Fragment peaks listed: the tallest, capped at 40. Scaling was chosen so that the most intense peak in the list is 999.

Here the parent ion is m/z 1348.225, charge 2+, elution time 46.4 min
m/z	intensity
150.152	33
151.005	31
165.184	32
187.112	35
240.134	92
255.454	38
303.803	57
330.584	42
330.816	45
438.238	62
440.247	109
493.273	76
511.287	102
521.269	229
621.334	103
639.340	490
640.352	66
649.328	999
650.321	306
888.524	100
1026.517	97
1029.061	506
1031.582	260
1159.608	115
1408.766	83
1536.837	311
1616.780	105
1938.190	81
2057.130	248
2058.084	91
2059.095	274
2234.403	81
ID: PAASLAQPPTPQPPPVN[Deamidated]GILVPNGFSK
Posterior probability: 90%
Modifications: deamidation on N17 | Calculated monoisotopic mass: 2694.4381 Da | Explained intensity: 70% | Observed mass: 2694.435 Da | Order not shown by the fragments: P1-A3, S4-L5, P8-Q12, P13-N17, G18-V21, P22-N23, G24-K27
What each peak is:
240.134	b3
438.238	y4
440.247	b5
493.273	b6-H2O
511.287	b6
521.269	internal PPTPQ
621.334	b7-H2O
639.340	b7
649.328	y6
1029.061	y20++
1031.582	y10
1159.608	b12
1536.837	y15
2057.130	y20

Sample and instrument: The sample was taken from Homo sapiens. The sample was digested using trypsin. Peptide fragmentation: HCD.